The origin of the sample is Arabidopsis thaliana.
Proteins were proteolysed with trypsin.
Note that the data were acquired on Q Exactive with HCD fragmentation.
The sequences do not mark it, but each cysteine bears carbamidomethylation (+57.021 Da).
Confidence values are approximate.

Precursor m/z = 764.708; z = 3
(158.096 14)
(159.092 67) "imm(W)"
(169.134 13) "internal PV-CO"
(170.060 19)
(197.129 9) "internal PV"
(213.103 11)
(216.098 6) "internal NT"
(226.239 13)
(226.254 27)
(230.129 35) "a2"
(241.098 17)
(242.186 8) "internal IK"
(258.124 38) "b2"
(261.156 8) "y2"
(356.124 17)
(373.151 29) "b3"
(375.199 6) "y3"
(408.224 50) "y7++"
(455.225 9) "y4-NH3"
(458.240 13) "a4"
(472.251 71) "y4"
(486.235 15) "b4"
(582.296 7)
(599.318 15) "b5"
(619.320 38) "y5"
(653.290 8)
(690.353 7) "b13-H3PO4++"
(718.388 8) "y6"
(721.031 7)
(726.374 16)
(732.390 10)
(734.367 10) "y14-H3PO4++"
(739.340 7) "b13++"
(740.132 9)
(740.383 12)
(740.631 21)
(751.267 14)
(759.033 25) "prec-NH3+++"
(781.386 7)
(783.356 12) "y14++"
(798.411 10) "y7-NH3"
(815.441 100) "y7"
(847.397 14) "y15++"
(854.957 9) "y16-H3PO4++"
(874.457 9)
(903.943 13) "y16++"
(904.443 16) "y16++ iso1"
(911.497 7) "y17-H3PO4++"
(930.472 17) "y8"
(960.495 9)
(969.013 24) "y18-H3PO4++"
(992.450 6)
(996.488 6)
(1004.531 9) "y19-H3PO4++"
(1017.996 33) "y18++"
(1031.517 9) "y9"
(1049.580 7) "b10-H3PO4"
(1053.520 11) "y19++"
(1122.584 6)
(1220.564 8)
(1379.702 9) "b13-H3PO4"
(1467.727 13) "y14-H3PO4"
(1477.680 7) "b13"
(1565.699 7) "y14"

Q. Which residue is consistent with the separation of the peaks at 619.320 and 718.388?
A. A residue mass of 99.068, that of valine (V), matches the observed gap of 99.068.

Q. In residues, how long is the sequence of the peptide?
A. Residue count: 20.

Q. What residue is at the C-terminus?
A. Lysine, symbol K.

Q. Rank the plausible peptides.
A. WADIIKPGS[Phospho]VNTDPVFPNNK (prob. 99%)